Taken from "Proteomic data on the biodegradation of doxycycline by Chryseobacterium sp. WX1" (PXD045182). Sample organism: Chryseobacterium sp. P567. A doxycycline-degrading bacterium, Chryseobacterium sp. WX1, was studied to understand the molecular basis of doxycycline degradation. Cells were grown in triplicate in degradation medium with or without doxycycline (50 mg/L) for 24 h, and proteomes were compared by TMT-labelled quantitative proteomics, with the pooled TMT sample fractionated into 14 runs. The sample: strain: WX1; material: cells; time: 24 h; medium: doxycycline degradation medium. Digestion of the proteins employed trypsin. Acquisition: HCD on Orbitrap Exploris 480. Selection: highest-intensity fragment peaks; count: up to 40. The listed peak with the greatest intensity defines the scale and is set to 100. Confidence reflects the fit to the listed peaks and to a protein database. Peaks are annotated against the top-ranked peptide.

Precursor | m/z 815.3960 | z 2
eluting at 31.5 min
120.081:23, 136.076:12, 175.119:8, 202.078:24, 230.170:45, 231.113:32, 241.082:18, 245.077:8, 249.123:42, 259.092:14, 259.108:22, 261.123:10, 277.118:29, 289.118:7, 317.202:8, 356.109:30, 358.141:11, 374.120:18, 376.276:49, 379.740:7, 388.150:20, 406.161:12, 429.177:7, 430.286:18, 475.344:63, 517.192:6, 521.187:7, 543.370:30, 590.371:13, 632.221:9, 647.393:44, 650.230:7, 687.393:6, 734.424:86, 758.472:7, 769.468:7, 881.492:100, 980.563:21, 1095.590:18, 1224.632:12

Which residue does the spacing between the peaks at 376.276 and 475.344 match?
The two peaks differ by 99.068; this matches valine (V), residue mass 99.068.

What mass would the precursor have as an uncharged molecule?
It comes to 1628.777 Da, via (m/z − 1.00728) × 2.

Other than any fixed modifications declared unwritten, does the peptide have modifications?
Yes, it bears a TMT 6/10/11-plex tag on K12.

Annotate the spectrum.
120.081: immonium F
230.170: tag ion
241.082: internal-EE-H2O
245.077: internal-ED
249.123: a(2)
259.092: internal-EE
259.108: b(2)-H2O
277.118: b(2)
356.109: internal-EED-H2O
374.120: internal-EED
376.276: y(1)
388.150: b(3)-H2O
406.161: b(3)
475.344: y(2)
517.192: b(4)-H2O
521.187: internal-FEED
590.371: y(3)
632.221: b(5)-H2O
647.393: y(4)
650.230: b(5)
734.424: y(5)
881.492: y(6)
980.563: y(7)
1095.590: y(8)
1224.632: y(9)

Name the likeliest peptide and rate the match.
EFEEDVFSGDVK(+229.16)
Chance of being right: 99%

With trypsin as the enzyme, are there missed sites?
Zero.